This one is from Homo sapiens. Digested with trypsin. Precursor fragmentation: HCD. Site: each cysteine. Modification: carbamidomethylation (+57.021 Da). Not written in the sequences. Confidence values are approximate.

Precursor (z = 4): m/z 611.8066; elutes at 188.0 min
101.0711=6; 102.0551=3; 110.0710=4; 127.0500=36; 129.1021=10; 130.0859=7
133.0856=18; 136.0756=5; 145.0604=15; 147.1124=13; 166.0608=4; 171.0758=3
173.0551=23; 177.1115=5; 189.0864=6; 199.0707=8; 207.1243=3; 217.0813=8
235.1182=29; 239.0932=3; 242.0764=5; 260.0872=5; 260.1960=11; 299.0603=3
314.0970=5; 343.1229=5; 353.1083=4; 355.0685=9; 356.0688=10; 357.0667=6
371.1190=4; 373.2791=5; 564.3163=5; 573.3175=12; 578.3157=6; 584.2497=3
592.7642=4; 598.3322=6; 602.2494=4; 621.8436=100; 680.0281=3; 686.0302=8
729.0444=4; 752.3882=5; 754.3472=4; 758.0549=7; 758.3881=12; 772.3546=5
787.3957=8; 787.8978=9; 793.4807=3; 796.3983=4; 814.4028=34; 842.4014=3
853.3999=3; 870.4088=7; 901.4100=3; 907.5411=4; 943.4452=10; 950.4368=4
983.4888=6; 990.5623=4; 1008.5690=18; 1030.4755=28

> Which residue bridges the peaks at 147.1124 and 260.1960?
The distance between the peaks is 113.0836, which fits the residue mass of leucine or isoleucine (L/I), 113.0841.

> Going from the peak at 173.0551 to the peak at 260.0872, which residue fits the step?
The peaks are 87.0321 apart, matching serine (S) with residue mass 87.0320.

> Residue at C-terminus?
K (lysine).

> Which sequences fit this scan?
GDSEGRLGVDTDPHTNTGYVIIK - 99%

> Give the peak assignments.
y11++ at 621.8436 | PH internal at 235.1182 | b2 at 173.0551 | y9 at 1008.5690 | a2 at 145.0604 | y1 at 147.1124 | y21+++ isotope at 758.3881 | y10++ at 573.3175 | y2 at 260.1960 | y1-H2O at 129.1021 | y14++ isotope at 787.8978 | y19+++ at 686.0302 | y14++ at 787.3957 | SE internal at 217.0813 | SE-H2O internal at 199.0707 | y21+++ at 758.0549 | y1-NH3 at 130.0859 | SE-CO internal at 189.0864 | imm. Y at 136.0756 | b3-H2O at 242.0764 | b3 at 260.0872 | y3 at 373.2791 | y10-H2O++ at 564.3163 | b8 at 772.3546 | b8-H2O at 754.3472 | imm. H at 110.0710 | b4-H2O at 371.1190 | y20+++ at 729.0444 | b12-H2O++ at 592.7642 | y9-H2O at 990.5623 | b6 at 602.2494 | y22+++ at 796.3983 | imm. E at 102.0551 | PH-CO internal at 207.1243 | y7 at 793.4807

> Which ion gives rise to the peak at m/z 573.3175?
The peak at m/z 573.3175 comes from y10++, that is, the last 10 residues (HTNTGYVIIK), charge 2+.

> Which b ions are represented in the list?
b2, b3, b6 and b8.

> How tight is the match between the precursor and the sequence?
Expected m/z 611.8068; deviation -0.3 ppm.